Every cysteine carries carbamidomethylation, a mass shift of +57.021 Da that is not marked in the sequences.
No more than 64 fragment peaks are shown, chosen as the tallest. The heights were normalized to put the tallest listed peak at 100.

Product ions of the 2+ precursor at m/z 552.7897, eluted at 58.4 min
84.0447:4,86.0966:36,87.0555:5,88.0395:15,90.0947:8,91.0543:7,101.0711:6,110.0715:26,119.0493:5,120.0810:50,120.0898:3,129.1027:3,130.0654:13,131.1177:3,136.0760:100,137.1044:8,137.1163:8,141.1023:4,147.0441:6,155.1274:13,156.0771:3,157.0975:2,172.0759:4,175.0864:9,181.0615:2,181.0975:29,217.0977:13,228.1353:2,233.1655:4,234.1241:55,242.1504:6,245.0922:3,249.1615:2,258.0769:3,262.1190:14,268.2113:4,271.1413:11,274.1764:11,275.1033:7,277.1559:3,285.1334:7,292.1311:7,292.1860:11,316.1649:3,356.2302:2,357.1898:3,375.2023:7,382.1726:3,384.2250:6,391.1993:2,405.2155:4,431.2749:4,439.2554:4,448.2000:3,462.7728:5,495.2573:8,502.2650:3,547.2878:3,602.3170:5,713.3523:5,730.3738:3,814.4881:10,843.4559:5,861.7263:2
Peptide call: NFIQYFHK[Label:13C(6)15N(2)] (90%)
Precursor mass error: +0.4 ppm; Measured neutral mass: 1103.565 Da; Order taken from the database: N1-F2
Identified fragments:
84.0447:4 <immonium Q-NH3>,86.0966:36 <immonium L/I>,87.0555:5 <a1>,88.0395:15 <n/a>,90.0947:8 <n/a>,91.0543:7 <n/a>,101.0711:6 <immonium Q>,110.0715:26 <immonium H>,119.0493:5 <n/a>,120.0810:50 <immonium F>,120.0898:3 <n/a>,129.1027:3 <n/a>,130.0654:13 <n/a>,131.1177:3 <n/a>,136.0760:100 <immonium Y>,137.1044:8 <n/a>,137.1163:8 <y1-H2O>,141.1023:4 <n/a>,147.0441:6 <n/a>,155.1274:13 <y1>,156.0771:3 <n/a>,157.0975:2 <n/a>,172.0759:4 <n/a>,175.0864:9 <n/a>,181.0615:2 <n/a>,181.0975:29 <n/a>,217.0977:13 <n/a>,228.1353:2 <n/a>,233.1655:4 <n/a>,234.1241:55 <a2>,242.1504:6 <int(IQ)>,245.0922:3 <b2-NH3>,249.1615:2 <n/a>,258.0769:3 <n/a>,262.1190:14 <b2>,268.2113:4 <n/a>,271.1413:11 <n/a>,274.1764:11 <y2-H2O>,275.1033:7 <n/a>,277.1559:3 <n/a>,285.1334:7 <int(FH)>,292.1311:7 <int(QY)>,292.1860:11 <y2>,316.1649:3 <n/a>,356.2302:2 <n/a>,357.1898:3 <b3-H2O>,375.2023:7 <b3>,382.1726:3 <n/a>,384.2250:6 <n/a>,391.1993:2 <n/a>,405.2155:4 <int(IQY)>,431.2749:4 <n/a>,439.2554:4 <y3>,448.2000:3 <int(YFH)>,462.7728:5 <n/a>,495.2573:8 <n/a>,502.2650:3 <n/a>,547.2878:3 <n/a>,602.3170:5 <y4>,713.3523:5 <y5-NH3>,730.3738:3 <y5>,814.4881:10 <n/a>,843.4559:5 <y6>,861.7263:2 <n/a>

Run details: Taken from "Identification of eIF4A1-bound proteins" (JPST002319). Sample: Homo sapiens. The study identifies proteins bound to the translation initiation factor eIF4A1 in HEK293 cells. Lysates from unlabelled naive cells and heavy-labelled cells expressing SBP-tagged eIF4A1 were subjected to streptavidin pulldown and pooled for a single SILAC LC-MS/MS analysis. The sample: strain: HEK293; material: cells; extract: streptavidin pulldown; silac mix: light naive cells vs heavy SBP-tagged eIF4A1-expressing cells. Proteins were proteolysed with trypsin. Spectrometer: Q Exactive.